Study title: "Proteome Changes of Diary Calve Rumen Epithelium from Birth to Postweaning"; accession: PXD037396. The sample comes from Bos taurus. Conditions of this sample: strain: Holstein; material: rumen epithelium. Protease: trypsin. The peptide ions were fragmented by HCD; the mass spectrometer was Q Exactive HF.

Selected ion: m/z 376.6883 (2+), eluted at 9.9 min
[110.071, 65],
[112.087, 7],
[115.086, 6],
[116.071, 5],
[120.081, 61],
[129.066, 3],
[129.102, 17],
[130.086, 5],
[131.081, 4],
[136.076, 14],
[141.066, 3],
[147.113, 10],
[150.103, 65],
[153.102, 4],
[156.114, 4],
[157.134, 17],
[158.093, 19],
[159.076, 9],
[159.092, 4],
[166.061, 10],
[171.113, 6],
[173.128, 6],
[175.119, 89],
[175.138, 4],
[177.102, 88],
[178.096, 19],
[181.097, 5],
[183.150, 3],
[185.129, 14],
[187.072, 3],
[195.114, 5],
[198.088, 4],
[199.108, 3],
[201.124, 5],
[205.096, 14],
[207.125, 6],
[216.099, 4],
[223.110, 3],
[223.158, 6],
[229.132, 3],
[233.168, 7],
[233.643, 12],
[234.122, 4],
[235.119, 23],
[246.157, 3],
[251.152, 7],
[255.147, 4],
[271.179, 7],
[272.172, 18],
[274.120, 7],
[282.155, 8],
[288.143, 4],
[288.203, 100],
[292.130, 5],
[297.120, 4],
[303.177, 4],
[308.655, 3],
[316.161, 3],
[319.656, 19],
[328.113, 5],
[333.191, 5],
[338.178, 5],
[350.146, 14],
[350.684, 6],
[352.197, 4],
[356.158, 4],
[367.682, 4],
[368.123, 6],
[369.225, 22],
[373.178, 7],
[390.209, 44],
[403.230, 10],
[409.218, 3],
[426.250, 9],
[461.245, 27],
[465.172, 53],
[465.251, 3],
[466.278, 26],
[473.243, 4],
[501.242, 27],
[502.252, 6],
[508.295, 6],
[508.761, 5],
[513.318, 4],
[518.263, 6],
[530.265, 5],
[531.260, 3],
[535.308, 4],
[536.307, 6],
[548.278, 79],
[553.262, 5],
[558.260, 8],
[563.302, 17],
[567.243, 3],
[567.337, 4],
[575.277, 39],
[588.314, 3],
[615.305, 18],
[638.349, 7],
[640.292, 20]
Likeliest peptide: GFSAGSAR (0.99)
Modified residues: none
Formula: C31H49N11O11
Calculated monoisotopic mass: 751.3613 Da
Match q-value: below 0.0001
Precursor neutral mass: 751.362 Da
Identified fragments: 112.087 imm(R-NH3) | 120.081 imm(F) | 158.093 y1-NH3 | 175.119 y1 | 177.102 a2 | 198.088 SAG-H2O internal | 205.096 b2 | 216.099 SAG internal | 229.132 y2-NH3 | 246.157 y2 | 274.120 b3-H2O | 292.130 b3 | 316.161 y3-NH3 | 333.191 y3 | 367.682 parent-H2O^2 | 373.178 y4-NH3 | 390.209 y4 | 461.245 y5 | 530.265 y6-H2O | 548.278 y6